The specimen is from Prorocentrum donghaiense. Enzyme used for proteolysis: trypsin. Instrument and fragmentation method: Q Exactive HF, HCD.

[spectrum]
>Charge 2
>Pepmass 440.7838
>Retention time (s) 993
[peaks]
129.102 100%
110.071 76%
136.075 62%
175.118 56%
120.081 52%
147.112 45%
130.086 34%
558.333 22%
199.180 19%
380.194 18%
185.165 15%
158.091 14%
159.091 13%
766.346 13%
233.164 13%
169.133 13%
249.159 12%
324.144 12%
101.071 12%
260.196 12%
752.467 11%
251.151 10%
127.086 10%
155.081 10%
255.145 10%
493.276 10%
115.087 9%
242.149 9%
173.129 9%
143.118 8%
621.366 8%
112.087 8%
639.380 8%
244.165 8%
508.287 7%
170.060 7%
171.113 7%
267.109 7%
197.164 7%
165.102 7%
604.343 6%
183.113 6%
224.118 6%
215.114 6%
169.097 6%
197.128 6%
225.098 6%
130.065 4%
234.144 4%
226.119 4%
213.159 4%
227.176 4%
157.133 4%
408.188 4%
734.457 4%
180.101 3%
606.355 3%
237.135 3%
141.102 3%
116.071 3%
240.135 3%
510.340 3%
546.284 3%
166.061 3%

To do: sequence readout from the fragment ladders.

Given a precursor m/z of 440.7838 and a charge of 2+, the neutral mass equals 879.553 Da.

y-ion series, C-terminus onward, starting at 19.018 (water plus a proton):
y1 147.112: +128.094 = K
y2 260.196: +113.084 = L/I
y4 510.340: +250.144 = a gap (could be H + L/I, in either order)
y5 639.380: +129.040 = E
y6 752.467: +113.087 = L/I
Whole peptide (MH+) minus the last y ion: 128.09 = K

b series, read from the N-terminus, starting from a proton (1.007):
b ion 508.287: +507.280 = residues not identified by this step
b ion 621.366: +113.079 = L/I
b ion 734.457: +113.091 = L/I
Last b ion to whole peptide (MH+, less water): 128.09 = K

Given the precursor mass, the b ion at 508.287 and the y ion at 510.340 break bonds that are 137.06 apart: H

Calculated mass 879.554 Da; matched peptide KLEHLLK. The steps do not tell L from I, so the letters chosen there are not shown by the ladders.

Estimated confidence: confident, 98%
Annotation: imm(H) at 110.071; y1-H2O+ at 129.102; y1-NH3+ at 130.086; y1+ at 147.112; y2+ at 260.196; internal LEH at 380.194; internal LEHL at 493.276; b4+ at 508.287; y4+ at 510.340; b5-NH3+ at 604.343; b5+ at 621.366; y5+ at 639.380; b6+ at 734.457; y6+ at 752.467